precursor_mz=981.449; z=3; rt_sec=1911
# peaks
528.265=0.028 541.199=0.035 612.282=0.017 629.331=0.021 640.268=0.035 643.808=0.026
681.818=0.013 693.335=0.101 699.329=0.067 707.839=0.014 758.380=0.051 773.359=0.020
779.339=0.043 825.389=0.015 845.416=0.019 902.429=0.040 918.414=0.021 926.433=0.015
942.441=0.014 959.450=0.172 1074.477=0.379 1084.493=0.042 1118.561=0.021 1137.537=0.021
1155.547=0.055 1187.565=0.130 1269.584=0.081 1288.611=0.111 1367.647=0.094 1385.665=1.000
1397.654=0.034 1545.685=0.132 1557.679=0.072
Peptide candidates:
* TYM[+15.9949]EVKGTGTANQC[+57.0215]PTIDGGSETFSFK, confident
Mods: oxidation on M3 and carbamidomethylation on C14; Chemical formula: C125H192N32O46S2; Calculated monoisotopic mass: 2941.3110 Da; Backbone bonds with an ion: 17 of 26; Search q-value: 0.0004; Order taken from the database: T1-E4, K6-G7, G9-T10, T23-K27
Ions assigned: {"541.20": "b4", "629.33": "y5", "640.27": "b5", "693.34": "y13 2+", "699.33": "b13 2+", "758.38": "y6", "773.36": "y14 2+", "779.34": "b14 2+", "825.39": "b7", "845.42": "y7", "902.43": "y8", "926.43": "b8", "959.45": "y9", "1074.48": "y10", "1084.49": "b10", "1137.54": "b11-H2O", "1155.55": "b11", "1187.57": "y11", "1269.58": "b12", "1288.61": "y12", "1367.65": "y13-H2O", "1385.67": "y13", "1397.65": "b13", "1545.69": "y14", "1557.68": "b14"}

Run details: In terms of species, the sample is from Arabidopsis thaliana. The sample: strain: Col-0; time: 2.5 weeks growth; medium: soil, 16 hour photoperiod. Peptides were generated by digestion with trypsin. The instrument was Q Exactive.